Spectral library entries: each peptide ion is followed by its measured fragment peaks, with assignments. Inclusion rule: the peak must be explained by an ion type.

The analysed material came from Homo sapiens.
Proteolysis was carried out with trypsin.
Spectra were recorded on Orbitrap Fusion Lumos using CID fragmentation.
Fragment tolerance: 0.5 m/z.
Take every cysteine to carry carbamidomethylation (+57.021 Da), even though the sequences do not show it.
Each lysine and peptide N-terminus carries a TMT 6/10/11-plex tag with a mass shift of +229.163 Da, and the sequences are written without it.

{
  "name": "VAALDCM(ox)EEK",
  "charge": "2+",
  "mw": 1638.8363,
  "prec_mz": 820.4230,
  "peakList": {"376.3": [25, "y1"], "505.4": [39, "y2"], "584.4": [44, "b4"], "634.4": [17, "y3"], "699.4": [100, "b5"], "781.4": [15, "y4"], "811.4": [90, "parent-H2O++"], "941.5": [66, "y5"], "1056.4": [39, "y6"]}
}
Estimated confidence: confident

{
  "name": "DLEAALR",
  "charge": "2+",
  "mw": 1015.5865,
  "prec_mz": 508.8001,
  "peakList": {"158.1": [4, "y1-NH3"], "175.1": [23, "y1"], "271.2": [9, "y2-NH3 or y5-H2O++"], "288.2": [2, "y2"], "342.3": [5, "y3-NH3"], "345.2": [27, "b1"], "359.2": [3, "y3"], "430.3": [76, "y4"], "431.3": [2, "y4 13C"], "458.3": [10, "b2"], "499.8": [21, "parent-H2O++"], "559.3": [15, "y5 or a3"], "587.3": [75, "b3"], "588.2": [3, "b3 13C"], "658.4": [33, "b4"], "659.4": [2, "b4 13C"], "672.4": [45, "y6"], "673.4": [3, "y6 13C"], "701.4": [3, "a5"], "729.5": [100, "b5"], "730.5": [5, "b5 13C"], "814.5": [7, "a6"], "842.5": [53, "b6"], "843.5": [4, "b6 13C"]}
}
Estimated confidence: confident

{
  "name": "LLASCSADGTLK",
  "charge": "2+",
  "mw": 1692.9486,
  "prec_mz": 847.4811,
  "peakList": {"315.2": [7, "a1"], "343.3": [14, "b1"], "376.3": [13, "y1"], "456.4": [17, "b2"], "489.3": [10, "y2"], "499.4": [5, "a3"], "527.4": [16, "b3"], "590.4": [4, "y3"], "614.4": [10, "b4"], "629.5": [6, "y4-H2O"], "647.5": [100, "y4"], "648.5": [4, "y4 13C"], "746.5": [4, "a5"], "756.5": [4, "b5-H2O"], "762.4": [10, "y5"], "774.5": [15, "b5"], "838.6": [42, "parent-H2O++"], "861.5": [5, "b6"], "862.4": [2, "b6 13C"], "914.6": [3, "b7-H2O"], "920.6": [22, "y7"], "921.4": [2, "y7 13C"], "932.5": [7, "b7"], "1047.6": [99, "b8"], "1048.6": [12, "b8 13C"], "1062.6": [4, "y8-H2O"], "1080.6": [12, "y8"], "1081.6": [2, "y8 13C"], "1167.6": [28, "y9"], "1205.6": [8, "b10"], "1220.6": [3, "y10-H2O"], "1238.6": [23, "y10"], "1300.7": [5, "b11-H2O"], "1318.7": [10, "b11"], "1351.8": [21, "y11"], "1352.8": [5, "y11 13C"]}
}
Estimated confidence: confident

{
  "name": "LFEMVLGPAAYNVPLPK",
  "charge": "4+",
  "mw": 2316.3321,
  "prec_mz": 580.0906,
  "peakList": {"237.2": [21, "y2++"], "342.4": [43, "y4++"], "376.2": [6, "y1"], "377.1": [2, "y1 13C"], "425.3": [20, "b5++"], "473.3": [64, "y2"], "474.3": [12, "y2 13C"], "482.0": [49, "b6++"], "490.4": [4, "b2"], "510.4": [61, "b7++"], "530.3": [11, "y7++"], "558.9": [14, "b8++"], "565.9": [3, "y8++"], "630.1": [23, "b10++"], "649.8": [53, "y10++"], "678.3": [35, "y11++"], "683.5": [33, "y4"], "684.5": [8, "y4 13C"], "735.1": [15, "y12++"], "750.4": [10, "b4"], "751.4": [2, "b4 13C"], "768.6": [10, "b12++"], "818.2": [100, "b13++"], "831.4": [2, "b5-H2O"], "849.5": [24, "b5"], "850.5": [9, "b5 13C"], "923.2": [6, "b15++"], "962.6": [7, "b6"], "963.6": [5, "b6 13C"], "1019.6": [17, "b7"], "1020.6": [8, "b7 13C"]}
}
Estimated confidence: confident